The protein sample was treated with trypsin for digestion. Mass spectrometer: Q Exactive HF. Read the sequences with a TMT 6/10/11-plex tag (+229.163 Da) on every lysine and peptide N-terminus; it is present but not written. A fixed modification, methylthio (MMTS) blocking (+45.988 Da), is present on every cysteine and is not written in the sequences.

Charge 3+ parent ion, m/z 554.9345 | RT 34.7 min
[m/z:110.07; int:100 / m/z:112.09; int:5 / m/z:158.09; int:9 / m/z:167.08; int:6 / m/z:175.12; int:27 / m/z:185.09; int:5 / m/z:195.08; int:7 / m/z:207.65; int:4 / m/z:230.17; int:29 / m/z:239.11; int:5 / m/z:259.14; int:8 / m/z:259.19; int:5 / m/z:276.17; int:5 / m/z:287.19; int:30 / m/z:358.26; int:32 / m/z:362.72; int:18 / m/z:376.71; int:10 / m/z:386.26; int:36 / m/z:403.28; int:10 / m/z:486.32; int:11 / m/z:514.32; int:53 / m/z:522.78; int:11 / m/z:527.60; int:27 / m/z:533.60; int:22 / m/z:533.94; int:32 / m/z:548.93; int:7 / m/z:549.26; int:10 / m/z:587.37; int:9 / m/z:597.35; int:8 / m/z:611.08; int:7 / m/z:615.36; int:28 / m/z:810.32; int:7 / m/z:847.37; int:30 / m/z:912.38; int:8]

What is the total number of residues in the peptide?
The peptide has 12 residues.

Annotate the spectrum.
y1+ +R 175.12
y2+ +T 276.17
y6+ 810.32
b1+ +G 287.19
b2+ +V 386.26
b3+ +Q 514.32
b4+ +T 615.36
b5++ +H 376.71
y1-NH3+ 158.09
y2-NH3+ 259.14
y7-CH4SO+ 847.37
b4-H2O+ 597.35
a1+ 259.19
a2+ 358.26
a3+ 486.32
a4+ 587.37
precursor-CH4SO+++ 533.60
precursor-H2O+++ 548.93
int(TH) 239.11
H immonium 110.07
R-NH3 immonium 112.09
tag ion 230.17
precursor-CH4SO+++ M+1 533.94
precursor-H2O+++ M+1 549.26

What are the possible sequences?
GVQTHTEEEM[+15.9949]TR
How sure: 0.99

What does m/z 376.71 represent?
The peak at m/z 376.71 belongs to b5++, i.e. the first 5 residues (GVQTH), charge 2+.

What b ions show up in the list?
b1, b2, b3, b4 and b5.

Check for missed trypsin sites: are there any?
No, none.